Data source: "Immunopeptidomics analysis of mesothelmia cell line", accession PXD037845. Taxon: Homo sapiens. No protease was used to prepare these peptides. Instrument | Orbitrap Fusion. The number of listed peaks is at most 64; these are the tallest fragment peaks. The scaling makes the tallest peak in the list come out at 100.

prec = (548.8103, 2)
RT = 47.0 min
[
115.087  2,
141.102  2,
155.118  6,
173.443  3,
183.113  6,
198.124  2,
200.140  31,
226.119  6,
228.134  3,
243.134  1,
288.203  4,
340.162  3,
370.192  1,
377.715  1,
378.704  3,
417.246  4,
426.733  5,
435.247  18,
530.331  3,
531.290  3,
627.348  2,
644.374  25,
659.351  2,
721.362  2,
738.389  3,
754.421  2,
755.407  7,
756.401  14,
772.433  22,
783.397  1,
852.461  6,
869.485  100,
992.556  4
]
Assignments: 869.485 = y_7, 200.140 = a_2, 644.374 = y_5, 772.433 = y_6, 435.247 = y_7²⁺, 755.407 = y_6-NH3, 226.119 = PQ internal, 852.461 = y_7-NH3, 426.733 = y_7-NH3²⁺, 417.246 = y_3, 288.203 = y_2, 530.331 = y_4, 340.162 = PQN internal, 228.134 = b_2, 738.389 = PQNIER internal, 198.124 = PQ-CO internal, 627.348 = y_5-NH3, 754.421 = y_6-H2O, 377.715 = y_6-H2O²⁺, 243.134 = IE internal
Putative IDs: {"NIPQNIERL": 0.99}
Formula: C47H81N15O15
Calculated mass: 1095.6037 Da
Explained intensity: 84%
Bond coverage: 6 of 8
Protein match: E3 ubiquitin-protein ligase HERC2 (HERC2, O95714)
Residues: 3194-3202
Protein's organism: Homo sapiens